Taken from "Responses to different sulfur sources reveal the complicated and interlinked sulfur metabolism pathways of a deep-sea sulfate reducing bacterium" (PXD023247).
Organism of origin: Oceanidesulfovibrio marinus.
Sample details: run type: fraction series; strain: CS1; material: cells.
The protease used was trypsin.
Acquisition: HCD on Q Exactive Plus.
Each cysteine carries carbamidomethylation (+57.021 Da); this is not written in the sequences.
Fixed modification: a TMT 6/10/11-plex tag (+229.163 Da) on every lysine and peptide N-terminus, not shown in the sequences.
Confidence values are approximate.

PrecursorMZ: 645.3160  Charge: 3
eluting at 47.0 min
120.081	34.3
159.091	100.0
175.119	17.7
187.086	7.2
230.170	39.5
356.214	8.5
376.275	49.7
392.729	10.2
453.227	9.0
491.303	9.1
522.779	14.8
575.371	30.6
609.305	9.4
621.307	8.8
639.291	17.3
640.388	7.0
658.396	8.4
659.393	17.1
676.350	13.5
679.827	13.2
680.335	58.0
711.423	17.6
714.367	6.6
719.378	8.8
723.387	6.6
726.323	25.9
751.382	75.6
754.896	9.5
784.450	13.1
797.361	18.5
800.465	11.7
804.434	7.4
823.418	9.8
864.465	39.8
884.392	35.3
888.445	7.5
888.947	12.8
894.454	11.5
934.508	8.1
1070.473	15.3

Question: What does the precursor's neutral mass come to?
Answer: Subtract 1.00728 from the m/z and multiply the result by 3: 1932.926 Da.

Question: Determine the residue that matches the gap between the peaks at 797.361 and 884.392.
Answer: The gap is 87.031, which matches serine (S), residue mass 87.032.

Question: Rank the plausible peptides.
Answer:
1. YSEAAIWSASGEFMR - very high

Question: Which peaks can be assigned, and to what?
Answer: imm F 120.081, imm W 159.091, y1 175.119, tag ion 230.170, y3 453.227, b3 609.305, y5 639.291, a5 723.387, y6 726.323, b5 751.382, y7 797.361, b6 864.465, y8 884.392, y9 1070.473

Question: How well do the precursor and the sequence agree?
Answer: Error +1.0 ppm vs. calculated m/z 645.3154.

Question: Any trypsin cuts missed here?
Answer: No site was missed.

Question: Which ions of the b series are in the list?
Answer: b3, b5 and b6.

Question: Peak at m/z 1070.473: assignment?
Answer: Assignment for m/z 1070.473: y9, i.e. the last 9 residues (WSASGEFMR), charge 1+.